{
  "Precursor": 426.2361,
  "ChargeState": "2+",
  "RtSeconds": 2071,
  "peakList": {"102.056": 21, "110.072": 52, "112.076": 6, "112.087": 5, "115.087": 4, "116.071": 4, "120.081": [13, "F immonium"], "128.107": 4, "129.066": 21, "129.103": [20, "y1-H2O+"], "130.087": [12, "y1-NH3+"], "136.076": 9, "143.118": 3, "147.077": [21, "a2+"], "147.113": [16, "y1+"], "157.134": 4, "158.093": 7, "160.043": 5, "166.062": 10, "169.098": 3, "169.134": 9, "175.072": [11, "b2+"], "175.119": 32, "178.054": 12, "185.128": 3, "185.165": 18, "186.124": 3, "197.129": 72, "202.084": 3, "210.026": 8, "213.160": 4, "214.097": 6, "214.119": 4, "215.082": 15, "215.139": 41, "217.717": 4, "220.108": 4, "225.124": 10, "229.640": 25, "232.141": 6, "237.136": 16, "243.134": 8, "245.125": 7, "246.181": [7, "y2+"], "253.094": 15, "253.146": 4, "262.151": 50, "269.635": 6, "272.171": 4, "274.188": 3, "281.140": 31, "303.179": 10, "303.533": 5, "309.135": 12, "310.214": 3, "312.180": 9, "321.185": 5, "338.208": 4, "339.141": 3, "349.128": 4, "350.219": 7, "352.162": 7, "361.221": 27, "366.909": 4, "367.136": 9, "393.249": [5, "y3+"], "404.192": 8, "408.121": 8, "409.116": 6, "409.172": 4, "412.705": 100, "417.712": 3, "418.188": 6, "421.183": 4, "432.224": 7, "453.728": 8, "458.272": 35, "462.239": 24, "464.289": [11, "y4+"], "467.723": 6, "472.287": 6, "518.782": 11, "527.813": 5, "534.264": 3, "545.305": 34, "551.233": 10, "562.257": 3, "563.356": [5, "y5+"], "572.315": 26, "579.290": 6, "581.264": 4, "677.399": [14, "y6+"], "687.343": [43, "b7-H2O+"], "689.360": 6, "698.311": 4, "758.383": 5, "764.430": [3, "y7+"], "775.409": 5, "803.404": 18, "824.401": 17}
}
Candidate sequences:
- SSNVAFVK	90%
Modifications: none
Chemical formula: C38H62N10O12
Backbone bonds with an ion: 7 of 7
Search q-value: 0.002
Order taken from the database: none

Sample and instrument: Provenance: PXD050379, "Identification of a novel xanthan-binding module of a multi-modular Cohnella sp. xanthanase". The analysed material came from Cohnella sp. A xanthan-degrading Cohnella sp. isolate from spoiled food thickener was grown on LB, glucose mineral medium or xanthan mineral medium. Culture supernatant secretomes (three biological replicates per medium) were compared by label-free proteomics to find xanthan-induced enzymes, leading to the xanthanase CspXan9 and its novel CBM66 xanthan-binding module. Experimental condition: strain: 56 VKM B-36720; genome: JAZDQE000000000; material: culture supernatant (secretome); extract: in-gel tryptic digest. The digest was prepared with trypsin. Recorded with HCD fragmentation (instrument: Q Exactive HF).